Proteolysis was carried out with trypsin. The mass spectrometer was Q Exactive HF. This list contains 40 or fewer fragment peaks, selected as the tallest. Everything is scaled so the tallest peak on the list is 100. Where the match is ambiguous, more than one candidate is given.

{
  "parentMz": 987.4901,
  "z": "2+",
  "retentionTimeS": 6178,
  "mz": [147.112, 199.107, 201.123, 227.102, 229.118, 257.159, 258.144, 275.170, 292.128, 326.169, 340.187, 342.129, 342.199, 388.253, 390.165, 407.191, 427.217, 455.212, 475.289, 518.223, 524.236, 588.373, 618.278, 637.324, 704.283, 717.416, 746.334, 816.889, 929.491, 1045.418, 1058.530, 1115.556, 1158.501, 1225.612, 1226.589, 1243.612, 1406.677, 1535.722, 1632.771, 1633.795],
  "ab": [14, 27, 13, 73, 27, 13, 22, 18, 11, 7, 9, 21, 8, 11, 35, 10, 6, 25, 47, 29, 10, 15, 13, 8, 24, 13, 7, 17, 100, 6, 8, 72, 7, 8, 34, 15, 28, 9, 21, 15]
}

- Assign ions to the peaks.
  147.112 = y1; 275.170 = y2; 388.253 = y3; 475.289 = y4; 588.373 = y5; 717.416 = y6; 929.491 = y8; 1058.530 = y9; 1115.556 = y10; 1243.612 = y11; 1406.677 = y12; 1535.722 = y13; 1632.771 = y14; 816.889 = y14++; 229.118 = b2; 342.199 = b3; 257.159 = y2-H2O; 258.144 = y2-NH3; 1225.612 = y11-H2O; 1226.589 = y11-NH3; 201.123 = a2; 199.107 = int(PE-CO); 227.102 = int(PE); 292.128 = int(YQ); 326.169 = int(DLP); 340.187 = int(LPE); 342.129 = int(EPD); 390.165 = int(PEY); 455.212 = int(DLPE); 518.223 = int(PEYQ); 704.283 = int(PEYQGE)

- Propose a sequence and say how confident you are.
  IDLPEYQGEPDEISIQK
Match confidence: very high

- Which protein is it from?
  Inosine triphosphate pyrophosphatase (ITPA, Q9BY32), residues 40 to 56.

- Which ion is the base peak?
  Assignment for m/z 929.491: y8, i.e. the last 8 residues (PDEISIQK), charge 1+.

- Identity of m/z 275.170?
  You are looking at y2 at m/z 275.170, which corresponds to the last 2 residues (QK), charge 1+.